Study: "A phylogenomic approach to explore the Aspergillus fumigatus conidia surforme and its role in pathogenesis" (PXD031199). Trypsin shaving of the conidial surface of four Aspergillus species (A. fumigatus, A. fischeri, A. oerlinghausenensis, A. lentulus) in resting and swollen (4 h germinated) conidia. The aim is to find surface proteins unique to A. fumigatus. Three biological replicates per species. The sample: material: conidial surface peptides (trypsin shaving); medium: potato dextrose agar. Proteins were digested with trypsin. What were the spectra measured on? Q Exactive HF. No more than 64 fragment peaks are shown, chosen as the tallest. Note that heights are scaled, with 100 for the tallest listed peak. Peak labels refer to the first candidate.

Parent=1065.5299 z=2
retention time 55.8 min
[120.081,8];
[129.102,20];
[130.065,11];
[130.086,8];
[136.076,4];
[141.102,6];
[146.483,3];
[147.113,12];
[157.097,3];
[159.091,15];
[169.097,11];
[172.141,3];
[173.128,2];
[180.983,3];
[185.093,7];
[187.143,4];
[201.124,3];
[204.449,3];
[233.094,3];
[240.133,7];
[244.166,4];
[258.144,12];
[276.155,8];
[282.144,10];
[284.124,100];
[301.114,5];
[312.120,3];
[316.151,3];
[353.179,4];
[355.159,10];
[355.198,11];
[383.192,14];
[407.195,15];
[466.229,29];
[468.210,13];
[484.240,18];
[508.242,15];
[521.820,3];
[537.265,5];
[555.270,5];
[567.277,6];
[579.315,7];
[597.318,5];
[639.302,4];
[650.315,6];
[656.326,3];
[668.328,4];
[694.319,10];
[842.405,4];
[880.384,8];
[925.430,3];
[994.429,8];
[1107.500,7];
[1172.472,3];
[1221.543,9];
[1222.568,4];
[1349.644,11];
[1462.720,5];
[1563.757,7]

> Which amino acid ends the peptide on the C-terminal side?
The residue is lysine (K).

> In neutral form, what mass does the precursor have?
In daltons, 2129.045, from (m/z − 1.00728) × 2.

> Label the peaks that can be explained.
{"y1 +K": 147.113, "y2 +E": 276.155, "y3 +M": 407.195, "y4 +T": 508.242, "y5 +W": 694.319, "y7 +GE": 880.384, "y8 +N": 994.429, "y9 +L": 1107.500, "y10 +N": 1221.543, "y11 +K": 1349.644, "y12 +I": 1462.720, "y13 +T": 1563.757, "b2 +[Acetyl]-AA": 185.093, "b3 +P": 282.144, "b4 +A": 353.179, "b5 +D": 468.210, "b6 +V": 567.277, "b7 +T": 668.328, "y1-H2O": 129.102, "y1-NH3": 130.086, "y2-H2O": 258.144, "b7-H2O": 650.315, "a2": 157.097, "internal-APA": 240.133, "internal-PAD": 284.124, "internal-NGE": 301.114, "internal-DVT": 316.151, "internal-APAD": 355.159, "internal-PADV": 383.192, "internal-PADVT": 484.240, "imm(W)": 159.091}

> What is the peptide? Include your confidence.
  [Acetyl]-AAPADVTIKNLNGEWTMEK (confidence 0.99)

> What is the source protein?
Uncharacterized protein (ALT_5724, A0AAN4PLL0, Aspergillus lentulus), residues 2 to 20 (not unique: other genes encoding it, 1).

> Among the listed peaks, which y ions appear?
y1, y2, y3, y4, y5, y7, y8, y9, y10, y11, y12 and y13.

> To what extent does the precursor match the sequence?
theoretical_mz=1065.5304; error=-0.5 ppm.